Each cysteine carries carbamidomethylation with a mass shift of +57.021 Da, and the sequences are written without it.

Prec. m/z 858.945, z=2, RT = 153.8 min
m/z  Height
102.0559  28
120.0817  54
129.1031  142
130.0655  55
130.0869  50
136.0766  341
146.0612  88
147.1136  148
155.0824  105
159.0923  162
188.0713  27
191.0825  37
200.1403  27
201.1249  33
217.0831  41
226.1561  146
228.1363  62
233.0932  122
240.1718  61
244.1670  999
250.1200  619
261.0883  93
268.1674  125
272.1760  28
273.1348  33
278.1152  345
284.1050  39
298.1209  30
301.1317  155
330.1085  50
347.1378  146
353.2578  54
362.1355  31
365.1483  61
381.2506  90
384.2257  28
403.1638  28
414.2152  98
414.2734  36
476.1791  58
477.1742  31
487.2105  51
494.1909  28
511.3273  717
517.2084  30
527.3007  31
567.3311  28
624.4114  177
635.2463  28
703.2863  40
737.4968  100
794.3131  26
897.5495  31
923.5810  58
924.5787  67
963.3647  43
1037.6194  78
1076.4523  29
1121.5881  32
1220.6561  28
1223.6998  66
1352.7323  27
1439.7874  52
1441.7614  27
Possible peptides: {"NYSEWNWILPGIPK": "secure"}
Modifications: none | Formula: C83H117N19O21 | Monoisotopic mass: 1715.8671 Da | Intensity explained: 84% | Bonds covered: 11 of 13 | Taxon: Candida albicans
Peak identities: 244.1670 = y2; 511.3273 = y5; 250.1200 = a2; 278.1152 = b2; 136.0766 = immonium Y; 624.4114 = y6; 159.0923 = immonium W; 301.1317 = WN internal; 147.1136 = y1; 347.1378 = b3-H2O; 226.1561 = y2-H2O; 129.1031 = y1-H2O; 268.1674 = LPG internal; 155.0824 = PG internal; 737.4968 = y7; 414.2152 = NWI internal; 261.0883 = b2-NH3; 381.2506 = ILPG internal; 1037.6194 = y9; 924.5787 = y8 iso1; 1223.6998 = y10; 365.1483 = b3; 476.1791 = b4-H2O; 923.5810 = y8; 1439.7874 = y12; 487.2105 = WNW internal; 130.0869 = y1-NH3; 963.3647 = b7-NH3; 217.0831 = SE internal; 414.2734 = y4; 273.1348 = WN-CO internal; 527.3007 = NWIL internal; 517.2084 = SEWN internal; 1076.4523 = b8-NH3; 102.0559 = immonium E; 403.1638 = SEW internal; 494.1909 = b4; 1352.7323 = y11; 794.3131 = b6

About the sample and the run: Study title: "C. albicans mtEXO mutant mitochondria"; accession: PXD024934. Sample source (organism): Candida albicans. Recorded for this sample: material: isolated mitochondria; extract: FASP trypsin digest. The digest was prepared with trypsin. The mass spectrometer used was LTQ Orbitrap Elite, with HCD as the fragmentation method.